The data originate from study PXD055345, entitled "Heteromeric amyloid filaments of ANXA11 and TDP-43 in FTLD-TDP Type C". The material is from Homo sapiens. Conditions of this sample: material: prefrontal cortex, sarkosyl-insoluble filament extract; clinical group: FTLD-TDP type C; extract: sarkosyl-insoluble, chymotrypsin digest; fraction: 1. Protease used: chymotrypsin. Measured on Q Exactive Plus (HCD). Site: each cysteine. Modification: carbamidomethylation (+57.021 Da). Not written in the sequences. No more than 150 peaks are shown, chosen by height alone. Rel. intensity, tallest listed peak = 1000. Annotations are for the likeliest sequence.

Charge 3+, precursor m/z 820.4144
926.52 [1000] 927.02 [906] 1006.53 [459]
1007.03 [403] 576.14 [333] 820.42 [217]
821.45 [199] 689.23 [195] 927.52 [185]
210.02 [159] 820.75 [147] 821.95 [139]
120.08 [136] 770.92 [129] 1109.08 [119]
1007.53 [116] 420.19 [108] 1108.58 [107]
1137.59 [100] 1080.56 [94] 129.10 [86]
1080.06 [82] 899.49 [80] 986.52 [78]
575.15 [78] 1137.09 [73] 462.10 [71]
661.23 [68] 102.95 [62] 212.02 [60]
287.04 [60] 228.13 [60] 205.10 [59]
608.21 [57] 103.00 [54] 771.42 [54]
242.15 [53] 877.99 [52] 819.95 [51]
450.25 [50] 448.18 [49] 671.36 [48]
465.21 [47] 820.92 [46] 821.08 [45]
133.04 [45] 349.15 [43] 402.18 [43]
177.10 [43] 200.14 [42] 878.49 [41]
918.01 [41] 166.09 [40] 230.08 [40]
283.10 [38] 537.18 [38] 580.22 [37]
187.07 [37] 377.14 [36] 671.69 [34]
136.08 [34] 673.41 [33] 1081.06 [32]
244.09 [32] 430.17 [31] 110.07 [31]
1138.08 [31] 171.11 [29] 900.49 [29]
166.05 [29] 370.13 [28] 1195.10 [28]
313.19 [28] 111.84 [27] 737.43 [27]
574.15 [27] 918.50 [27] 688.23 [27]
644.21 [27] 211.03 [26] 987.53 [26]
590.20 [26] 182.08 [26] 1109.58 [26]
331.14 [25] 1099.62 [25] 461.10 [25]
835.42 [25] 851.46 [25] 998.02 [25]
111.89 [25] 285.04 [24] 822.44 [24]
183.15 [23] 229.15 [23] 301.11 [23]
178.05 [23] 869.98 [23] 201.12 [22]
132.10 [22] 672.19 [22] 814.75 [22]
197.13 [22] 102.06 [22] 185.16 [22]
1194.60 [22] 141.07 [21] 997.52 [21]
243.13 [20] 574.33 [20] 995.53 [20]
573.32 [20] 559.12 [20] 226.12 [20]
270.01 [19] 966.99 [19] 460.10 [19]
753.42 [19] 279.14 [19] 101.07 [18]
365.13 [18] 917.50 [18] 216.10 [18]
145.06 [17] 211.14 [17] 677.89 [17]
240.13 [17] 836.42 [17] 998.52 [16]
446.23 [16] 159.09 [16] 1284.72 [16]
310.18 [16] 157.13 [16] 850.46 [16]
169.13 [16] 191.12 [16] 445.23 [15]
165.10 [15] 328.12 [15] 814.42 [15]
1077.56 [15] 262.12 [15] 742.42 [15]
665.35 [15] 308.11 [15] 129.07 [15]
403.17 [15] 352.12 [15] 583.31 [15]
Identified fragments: 132.10: y1 +L, 899.49: y8, 450.25: y8++, 986.52: y9 +S, 1099.62: y10 +L, 677.89: y12++ +RV, 770.92: y14++ +GE, 877.99: y16++ +IT, 926.52: y17++ +P, 1006.53: y18++ +C, 1080.06: y19++ +F, 1108.58: y20++ +G, 1137.09: y21++ +G, 1194.60: y22++ +N[Deamidated], 187.07: b2 +AN[Deamidated], 244.09: b3 +G, 301.11: b4 +G, 448.18: b5 +F, 608.21: b6 +C, 918.01: y17-NH3++, 997.52: y18-H2O++, 283.10: b4-H2O, 430.17: b5-H2O, 590.20: b6-H2O, 216.10: a3, 420.19: a5, 580.22: a6, 814.42: precursor-H2O+++, 171.11: AV internal, 177.10: GF-CO internal, 183.15: PI-CO internal, 201.12: LS internal, 205.10: GF internal, 211.14: PI internal, 230.08: N[Deamidated]GG internal, 262.12: GGF internal, 308.11: FC internal, 365.13: GFC internal, 377.14: N[Deamidated]GGF internal, 102.06: E immonium, 120.08: F immonium, 133.04: C(cam) immonium, 771.42: y14++ M+1, 814.75: precursor-H2O+++ M+1, 878.49: y16++ M+1, 900.49: y8 M+1, 918.50: y17-NH3++ M+1, 927.02: y17++ M+1, 927.52: y17++ M+2, 987.53: y9 M+1, 998.02: y18-H2O++ M+1, 998.52: y18-H2O++ M+2, 1007.03: y18++ M+1, 1007.53: y18++ M+2, 1080.56: y19++ M+1, 1081.06: y19++ M+2, 1109.08: y20++ M+1, 1109.58: y20++ M+2, 1137.59: y21++ M+1, 1138.08: y21++ M+2, 1195.10: y22++ M+1
Peptide: AN[Deamidated]GGFCPITGERVLSPEAVRNTL
Probability correct: 98%
Mods: deamidation on N2
Monoisotopic mass: 2458.2275 Da
Share of listed intensity explained: 59%
Cleavages seen: 13 of 22
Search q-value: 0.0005
From protein: Glutaminase kidney isoform, mitochondrial (GLS, O94925)
Protein's organism: Homo sapiens